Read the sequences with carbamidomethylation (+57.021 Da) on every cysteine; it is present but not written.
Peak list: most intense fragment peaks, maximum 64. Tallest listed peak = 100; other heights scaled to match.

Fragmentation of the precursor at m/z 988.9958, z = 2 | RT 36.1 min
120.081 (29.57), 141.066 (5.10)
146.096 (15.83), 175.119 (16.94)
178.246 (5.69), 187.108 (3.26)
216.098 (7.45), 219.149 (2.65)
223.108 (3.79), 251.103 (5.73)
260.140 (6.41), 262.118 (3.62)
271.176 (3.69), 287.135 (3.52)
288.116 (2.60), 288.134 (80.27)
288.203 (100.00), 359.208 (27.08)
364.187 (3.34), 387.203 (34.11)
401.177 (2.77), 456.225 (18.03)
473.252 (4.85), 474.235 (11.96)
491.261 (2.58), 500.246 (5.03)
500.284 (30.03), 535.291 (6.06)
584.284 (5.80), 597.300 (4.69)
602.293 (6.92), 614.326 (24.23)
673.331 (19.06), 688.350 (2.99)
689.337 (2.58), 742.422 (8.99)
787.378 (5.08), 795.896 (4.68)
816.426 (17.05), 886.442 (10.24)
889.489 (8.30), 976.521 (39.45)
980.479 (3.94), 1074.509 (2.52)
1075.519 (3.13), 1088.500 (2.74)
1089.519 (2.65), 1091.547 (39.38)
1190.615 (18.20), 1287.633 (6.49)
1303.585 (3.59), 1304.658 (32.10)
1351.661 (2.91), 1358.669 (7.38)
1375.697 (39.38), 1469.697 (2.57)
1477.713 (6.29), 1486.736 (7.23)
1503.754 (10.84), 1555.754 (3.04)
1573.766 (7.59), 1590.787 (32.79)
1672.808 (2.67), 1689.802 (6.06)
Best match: [+26.0157]-GGFVSQANVDSFKNPDIR
Probability correct: 90%
Modifications: an acetaldehyde adduct on the N-terminus
Theoretical neutral mass: 1975.9752 Da
Precursor error: +0.9 ppm
Backbone bonds with an ion: 15 of 17
Order not shown by the fragments: G1-G2, P15-D16
Peak labels: 288.203 [y2], 288.134 [b3], 976.521 [y8], 1091.547 [y9], 1375.697 [y12], 387.203 [b4], 1590.787 [y14], 1304.658 [y11], 500.284 [y4], 120.081 [Imm-F], 359.208 [a4], 614.326 [y5], 673.331 [b7], 1190.615 [y10], 456.225 [b5-H2O], 175.119 [y1], 474.235 [b5], 1503.754 [y13], 886.442 [b9], 742.422 [y6], 889.489 [y7], 1573.766 [y14-NH3], 216.098 [internal SQ], 1358.669 [y12-NH3], 1486.736 [y13-NH3], 602.293 [b6], 1287.633 [y11-NH3], 260.140 [a3], 1477.713 [b14], 1689.802 [b16], 584.284 [b6-H2O], 141.066 [b2], 787.378 [b8], 597.300 [y5-NH3], 795.896 [y14++], 980.479 [precursor-NH3++], 271.176 [y2-NH3], 287.135 [internal SQA], 187.108 [internal VS], 688.350 [y12++], 401.177 [internal SQAN], 1088.500 [b11]

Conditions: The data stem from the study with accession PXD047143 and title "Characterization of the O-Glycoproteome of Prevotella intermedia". The sample under study is from Prevotella intermedia ATCC 25611 = DSM 20706. Conditions of this sample: strain: ATCC 25611. Digestion enzyme: trypsin. Note that the instrument was Orbitrap Fusion Lumos.